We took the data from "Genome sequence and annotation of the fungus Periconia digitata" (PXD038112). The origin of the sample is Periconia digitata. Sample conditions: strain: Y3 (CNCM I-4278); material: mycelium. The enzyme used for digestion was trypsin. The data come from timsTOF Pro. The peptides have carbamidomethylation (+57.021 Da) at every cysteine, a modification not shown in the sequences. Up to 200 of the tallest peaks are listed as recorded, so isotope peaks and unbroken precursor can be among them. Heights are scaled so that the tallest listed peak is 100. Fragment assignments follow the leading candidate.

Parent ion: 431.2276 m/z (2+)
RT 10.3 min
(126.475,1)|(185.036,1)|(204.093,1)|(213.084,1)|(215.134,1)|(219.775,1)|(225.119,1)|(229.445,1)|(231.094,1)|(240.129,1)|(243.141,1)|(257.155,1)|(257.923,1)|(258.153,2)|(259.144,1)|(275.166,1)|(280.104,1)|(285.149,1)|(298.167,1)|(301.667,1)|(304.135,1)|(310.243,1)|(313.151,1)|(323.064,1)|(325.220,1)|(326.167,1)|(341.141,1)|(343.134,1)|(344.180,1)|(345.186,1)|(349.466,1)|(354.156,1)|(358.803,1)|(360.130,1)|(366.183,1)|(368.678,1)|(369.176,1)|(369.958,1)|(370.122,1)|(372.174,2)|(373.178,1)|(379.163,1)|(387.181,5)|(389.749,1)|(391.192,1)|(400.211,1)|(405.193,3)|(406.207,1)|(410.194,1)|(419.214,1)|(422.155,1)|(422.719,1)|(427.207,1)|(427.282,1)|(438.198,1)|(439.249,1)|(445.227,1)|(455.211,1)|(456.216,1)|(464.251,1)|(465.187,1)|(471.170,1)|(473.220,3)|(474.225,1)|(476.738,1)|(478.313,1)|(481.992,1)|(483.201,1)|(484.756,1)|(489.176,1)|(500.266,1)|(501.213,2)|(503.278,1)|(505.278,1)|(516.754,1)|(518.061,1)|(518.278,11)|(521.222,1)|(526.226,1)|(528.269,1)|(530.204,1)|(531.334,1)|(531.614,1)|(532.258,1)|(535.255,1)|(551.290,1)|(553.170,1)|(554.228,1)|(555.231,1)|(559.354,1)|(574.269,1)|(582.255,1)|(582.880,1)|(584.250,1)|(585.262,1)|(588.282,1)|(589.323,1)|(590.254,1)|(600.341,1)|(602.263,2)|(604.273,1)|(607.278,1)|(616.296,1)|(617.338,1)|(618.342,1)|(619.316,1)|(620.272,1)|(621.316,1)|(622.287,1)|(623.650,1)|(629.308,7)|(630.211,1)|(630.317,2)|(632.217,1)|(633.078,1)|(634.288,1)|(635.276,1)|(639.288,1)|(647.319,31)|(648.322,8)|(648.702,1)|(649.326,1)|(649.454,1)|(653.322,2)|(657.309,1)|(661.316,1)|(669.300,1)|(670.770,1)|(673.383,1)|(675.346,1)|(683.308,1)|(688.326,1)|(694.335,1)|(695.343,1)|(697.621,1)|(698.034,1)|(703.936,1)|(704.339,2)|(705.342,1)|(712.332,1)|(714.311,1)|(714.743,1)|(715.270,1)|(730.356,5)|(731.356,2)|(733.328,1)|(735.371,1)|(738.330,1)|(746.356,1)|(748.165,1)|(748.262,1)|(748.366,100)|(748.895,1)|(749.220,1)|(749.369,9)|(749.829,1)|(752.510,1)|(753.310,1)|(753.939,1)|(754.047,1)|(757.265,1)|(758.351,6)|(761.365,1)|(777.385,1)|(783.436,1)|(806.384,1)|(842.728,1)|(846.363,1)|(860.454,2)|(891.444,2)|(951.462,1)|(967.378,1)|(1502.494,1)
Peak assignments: 405.193 [y3]; 518.278 [y4]; 647.319 [y5]; 748.366 [y6]; 215.134 [b2]; 344.180 [b3]; 387.181 [y3-H2O]; 500.266 [y4-H2O]; 629.308 [y5-H2O]; 730.356 [y6-H2O]; 326.167 [b3-H2O]; 439.249 [b4-H2O]; 422.719 [precursor-NH3++]; 213.084 [TE-H2O internal]; 231.094 [TE internal]; 372.174 [ELE internal]; 473.220 [TELE internal]; 501.213 [ELEE internal]; 345.186 [b3 isotope]; 373.178 [ELE internal isotope]; 474.225 [TELE internal isotope]; 630.317 [y5-H2O isotope]; 648.322 [y5 isotope]; 649.326 [y5 2nd isotope]; 731.356 [y6-H2O isotope]; 749.369 [y6 isotope]
Hits:
1) ITELEEK: strong
Molecular formula: C37H64N8O15; Calculated monoisotopic mass: 860.4491 Da; Precursor mass error: -9.8 ppm; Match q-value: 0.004; Observed mass: 860.441 Da